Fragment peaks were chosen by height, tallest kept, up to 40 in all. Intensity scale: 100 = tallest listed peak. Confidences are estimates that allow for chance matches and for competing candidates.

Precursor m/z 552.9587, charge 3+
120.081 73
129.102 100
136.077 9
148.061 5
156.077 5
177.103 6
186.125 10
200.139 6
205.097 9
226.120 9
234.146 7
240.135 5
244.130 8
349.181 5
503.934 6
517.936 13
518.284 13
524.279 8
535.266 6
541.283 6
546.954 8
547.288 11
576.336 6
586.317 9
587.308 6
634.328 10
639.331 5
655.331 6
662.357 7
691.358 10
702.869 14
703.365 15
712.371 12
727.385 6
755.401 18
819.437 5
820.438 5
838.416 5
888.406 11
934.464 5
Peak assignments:
234.146  y2
576.336  y5
691.358  y6
524.279  y9^2
634.328  y11^2
755.401  y14^2
503.934  y14^3
205.097  b2
838.416  b8
712.371  b13^2
535.266  b5-H2O
703.365  b13-H2O^2
177.103  a2
546.954  parent-H2O^3
547.288  parent-NH3^3
186.125  internal GK
244.130  internal DK
120.081  imm(F)
136.077  imm(Y)
Proposed sequence: FGGKYGIDKDKVDKS
Posterior probability: 0.99
Chemical formula: C74H117N19O24 | Theoretical neutral mass: 1655.8519 Da | Error: +1.4 ppm | Cleavages seen: 8 of 14 | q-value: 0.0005 | Protein: Src substrate cortactin (CTTN, Q14247) | Taxon: Homo sapiens | Observed mass: 1655.854 Da

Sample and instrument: Source organism: Homo sapiens. The sample: material: blood serum; clinical group: healthy; extract: endogenous peptides (below 10 kDa ultrafiltrate, C18 desalted). Protease digestion: not performed. The experiment used Q Exactive HF as its mass spectrometer.